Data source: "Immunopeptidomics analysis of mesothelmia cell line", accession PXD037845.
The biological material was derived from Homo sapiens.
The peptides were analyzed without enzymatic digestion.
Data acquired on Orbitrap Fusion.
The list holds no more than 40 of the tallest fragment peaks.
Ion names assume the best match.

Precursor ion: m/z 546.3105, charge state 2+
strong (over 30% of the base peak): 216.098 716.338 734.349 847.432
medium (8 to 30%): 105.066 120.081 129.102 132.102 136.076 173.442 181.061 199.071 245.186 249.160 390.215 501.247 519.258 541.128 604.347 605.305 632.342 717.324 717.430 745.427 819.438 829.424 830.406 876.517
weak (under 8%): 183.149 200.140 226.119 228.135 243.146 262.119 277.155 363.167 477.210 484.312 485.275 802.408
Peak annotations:
120.081  F immonium
132.102  y1
199.071  b2-NH3
216.098  b2
243.146  internal-NK
245.186  y2
262.119  internal-FN
363.167  b3
390.215  internal-FNK
477.210  b4
484.312  internal-KEIL
485.275  internal-NKEI
519.258  internal-FNKE
605.305  b5
716.338  b6-H2O
717.324  b6-NH3
734.349  b6
819.438  a7
829.424  b7-H2O
830.406  b7-NH3
847.432  b7
876.517  y7
Peptide call: SQFNKEILL, 99%
Modified residues: none
Formula: C50H82N12O15
Calculated monoisotopic mass: 1090.6023 Da
Error: +3.8 ppm
Cleavages seen: 7 of 8
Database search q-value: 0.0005
Protein match: Signal transducer and activator of transcription 6 (STAT6, P42226)
Residues: 500-508
Species: Homo sapiens
Neutral mass: 1090.606 Da